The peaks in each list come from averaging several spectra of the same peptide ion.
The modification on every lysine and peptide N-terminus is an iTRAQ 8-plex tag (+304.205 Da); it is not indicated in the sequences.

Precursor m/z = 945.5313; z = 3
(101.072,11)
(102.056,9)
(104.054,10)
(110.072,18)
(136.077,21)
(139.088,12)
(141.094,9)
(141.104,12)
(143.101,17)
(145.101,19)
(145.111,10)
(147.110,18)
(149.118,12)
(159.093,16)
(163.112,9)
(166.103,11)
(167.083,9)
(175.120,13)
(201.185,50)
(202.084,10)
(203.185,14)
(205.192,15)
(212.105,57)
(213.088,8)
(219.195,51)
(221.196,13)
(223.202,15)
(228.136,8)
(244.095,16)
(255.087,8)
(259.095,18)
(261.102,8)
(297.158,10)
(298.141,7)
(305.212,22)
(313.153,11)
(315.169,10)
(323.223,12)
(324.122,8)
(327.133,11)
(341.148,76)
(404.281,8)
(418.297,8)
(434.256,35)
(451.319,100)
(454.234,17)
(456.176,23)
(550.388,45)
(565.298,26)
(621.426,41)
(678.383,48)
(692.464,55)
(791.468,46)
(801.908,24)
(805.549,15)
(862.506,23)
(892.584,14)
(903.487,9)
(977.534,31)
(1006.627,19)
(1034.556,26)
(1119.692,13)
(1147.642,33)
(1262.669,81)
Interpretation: EMLIADGIDPNELLNSLAAVK (99%)
Theoretical neutral mass: 2833.5721 Da
From protein: DNA-binding protein H-NS (hns, P0ACF8)
Stretches of unproven order: P10-L14
Identified fragments:
(101.072,11) unknown
(102.056,9) imm E
(104.054,10) imm M
(110.072,18) unknown
(136.077,21) unknown
(139.088,12) unknown
(141.094,9) unknown
(141.104,12) unknown
(143.101,17) unknown
(145.101,19) unknown
(145.111,10) unknown
(147.110,18) unknown
(149.118,12) unknown
(159.093,16) unknown
(163.112,9) unknown
(166.103,11) unknown
(167.083,9) unknown
(175.120,13) unknown
(201.185,50) unknown
(202.084,10) NS internal
(203.185,14) unknown
(205.192,15) unknown
(212.105,57) PN internal
(213.088,8) DP internal
(219.195,51) unknown
(221.196,13) unknown
(223.202,15) unknown
(228.136,8) LN internal
(244.095,16) NE internal
(255.087,8) unknown
(259.095,18) unknown
(261.102,8) unknown
(297.158,10) LNS-18 internal
(298.141,7) unknown
(305.212,22) whole tag
(313.153,11) unknown
(315.169,10) LNS internal
(323.223,12) unknown
(324.122,8) unknown
(327.133,11) DPN internal
(341.148,76) PNE internal
(404.281,8) unknown
(418.297,8) unknown
(434.256,35) b1
(451.319,100) y1
(454.234,17) PNEL internal
(456.176,23) DPNE internal
(550.388,45) y2
(565.298,26) b2
(621.426,41) y3
(678.383,48) b3
(692.464,55) y4
(791.468,46) b4
(801.908,24) unknown
(805.549,15) y5
(862.506,23) b5
(892.584,14) y6
(903.487,9) unknown
(977.534,31) b6
(1006.627,19) y7
(1034.556,26) b7
(1119.692,13) unknown
(1147.642,33) b8
(1262.669,81) b9

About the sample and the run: Species sampled: Escherichia coli. MS2 fragmentation method: HCD.